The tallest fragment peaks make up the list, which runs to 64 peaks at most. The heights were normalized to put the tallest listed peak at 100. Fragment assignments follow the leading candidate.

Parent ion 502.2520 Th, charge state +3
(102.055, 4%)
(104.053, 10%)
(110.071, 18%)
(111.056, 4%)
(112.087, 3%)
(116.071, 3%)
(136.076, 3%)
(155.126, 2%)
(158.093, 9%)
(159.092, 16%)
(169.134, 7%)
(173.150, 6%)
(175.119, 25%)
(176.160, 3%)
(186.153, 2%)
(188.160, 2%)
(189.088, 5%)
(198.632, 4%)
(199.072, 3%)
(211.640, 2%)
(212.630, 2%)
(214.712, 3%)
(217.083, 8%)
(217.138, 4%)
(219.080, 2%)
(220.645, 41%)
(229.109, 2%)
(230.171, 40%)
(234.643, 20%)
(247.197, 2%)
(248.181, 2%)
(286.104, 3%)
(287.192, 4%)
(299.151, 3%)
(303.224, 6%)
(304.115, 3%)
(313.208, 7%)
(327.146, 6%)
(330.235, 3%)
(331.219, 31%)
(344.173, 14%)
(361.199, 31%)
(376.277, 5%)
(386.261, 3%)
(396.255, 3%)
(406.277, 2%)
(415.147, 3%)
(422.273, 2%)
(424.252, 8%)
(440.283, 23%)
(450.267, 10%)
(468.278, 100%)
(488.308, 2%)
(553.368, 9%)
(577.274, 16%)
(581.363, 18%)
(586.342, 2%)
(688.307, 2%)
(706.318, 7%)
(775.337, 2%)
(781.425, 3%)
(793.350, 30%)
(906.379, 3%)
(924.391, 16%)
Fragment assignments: y1 = 175.119 | y2 = 361.199 | y4 = 577.274 | y5 = 706.318 | y6 = 793.350 | y7 = 924.391 | b1 = 331.219 | b2 = 468.278 | b2^2+ = 234.643 | b3 = 581.363 | y1-NH3 = 158.093 | y2-NH3 = 344.173 | y5-H2O = 688.307 | y6-H2O = 775.337 | y7-H2O = 906.379 | b2-H2O = 450.267 | b5-H2O = 781.425 | a1 = 303.224 | a2 = 440.283 | a3 = 553.368 | int SE-CO = 189.088 | int SE-H2O = 199.072 | int SE = 217.083 | int MS = 219.080 | int SES-H2O = 286.104 | int SES = 304.115 | immonium E = 102.055 | immonium M = 104.053 | immonium H = 110.071 | immonium R-NH3 = 112.087 | immonium W = 159.092 | intact tag = 230.171
Call: (+229.16)-THLMSESEWR (0.99)
Calculated monoisotopic mass: 1503.7343 Da | Cleavages seen: 8 of 9 | Protein: Cyclin-dependent kinases regulatory subunit 1 (CKS1B, P61024) | Location: 35-44 | Precursor neutral mass: 1503.734 Da | Order not fixed by the main ion series: S7-E8

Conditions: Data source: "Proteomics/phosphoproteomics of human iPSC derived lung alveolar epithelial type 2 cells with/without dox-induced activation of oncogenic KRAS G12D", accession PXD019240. Taxonomy: Homo sapiens. Conditions of this sample: strain: iPSC line with NKX2-1 GFP and SFTPC tdTomato reporters; material: iPSC-derived alveolar epithelial type 2 cells; genotype: doxycycline-inducible KRAS G12D in AAVS1; extract: whole proteome; tmt mix: doxycycline vs vehicle. The enzyme used for digestion was trypsin. Which instrument? Q Exactive HF-X. Multiply charged fragments may be listed at their singly charged m/z, since the data were charge-deconvoluted.